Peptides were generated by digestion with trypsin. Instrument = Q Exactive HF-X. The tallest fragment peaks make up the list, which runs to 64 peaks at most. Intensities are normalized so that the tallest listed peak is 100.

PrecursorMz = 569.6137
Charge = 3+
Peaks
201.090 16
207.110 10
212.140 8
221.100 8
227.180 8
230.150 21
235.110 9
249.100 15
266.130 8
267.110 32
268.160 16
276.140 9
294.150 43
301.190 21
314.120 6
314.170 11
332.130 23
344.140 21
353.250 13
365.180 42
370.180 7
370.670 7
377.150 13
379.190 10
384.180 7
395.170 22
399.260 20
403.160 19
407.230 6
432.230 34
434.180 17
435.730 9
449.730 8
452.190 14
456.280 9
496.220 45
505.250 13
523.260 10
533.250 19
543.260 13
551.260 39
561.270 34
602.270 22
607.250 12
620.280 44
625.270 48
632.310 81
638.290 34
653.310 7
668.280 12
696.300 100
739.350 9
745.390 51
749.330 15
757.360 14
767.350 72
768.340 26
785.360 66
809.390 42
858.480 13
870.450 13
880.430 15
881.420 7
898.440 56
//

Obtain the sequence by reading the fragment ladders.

The precursor at m/z 569.6137, charge 3+, has a neutral mass of 1705.819 Da.

y series, C-terminal residue first, counted from water plus a proton (19.018):
y2 294.150: +275.132 = a mass that would fit F + Q, or K + M(+15.99)
y3 365.180: +71.030 = A
y4 496.220: +131.040 = M
y5 625.270: +129.050 = E
y6 696.300: +71.030 = A
y7 809.390: +113.090 = L/I
What is left from the last y ion to MH+: 897.44 = an unread stretch

b ladder from the N-terminus, baseline proton = 1.007:
b2 267.110: +266.103 = a mass that would fit E + H
b3 395.170: +128.060 = Q
b4 452.190: +57.020 = G
b5 551.260: +99.070 = V
b6 638.290: +87.030 = S
b7 785.360: +147.070 = F
b8 898.440: +113.080 = L/I

Result: [266.103 Da]QGVSFLLAEMA[275.132 Da], incomplete where a mass is shown. Leu and Ile weigh the same, so both are written L.

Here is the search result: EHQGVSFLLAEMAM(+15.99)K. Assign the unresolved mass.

266.103: EH, 266.102 by calculation
275.132: M(+15.99)K, 275.130 by calculation
Calculated mass 1705.817 Da; observed 1705.819 Da.

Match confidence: almost certain
Ion assignments: y2 (294.150) | y3 (365.180) | y4 (496.220) | y5 (625.270) | y6 (696.300) | y7 (809.390) | b2 (267.110) | b3 (395.170) | b4 (452.190) | b5 (551.260) | b6 (638.290) | b7 (785.360) | b8 (898.440) | b8²⁺ (449.730) | y2-CH4SO (230.150) | y2-H2O (276.140) | y3-CH4SO (301.190) | y4-CH4SO (432.230) | y5-CH4SO (561.270) | y5-H2O (607.250) | y6-CH4SO (632.310) | y7-CH4SO (745.390) | y8-CH4SO (858.480) | b2-H2O (249.100) | b3-H2O (377.150) | b4-H2O (434.180) | b5-H2O (533.250) | b6-H2O (620.280) | b7-H2O (767.350) | b7-NH3 (768.340) | b7-H2O²⁺ (384.180) | b8-H2O (880.430) | b8-NH3 (881.420) | a5 (523.260) | a7 (757.360) | a8 (870.450) | internal SF (235.110) | internal AEM-H2O (314.120) | internal LAE (314.170) | internal AEM (332.130)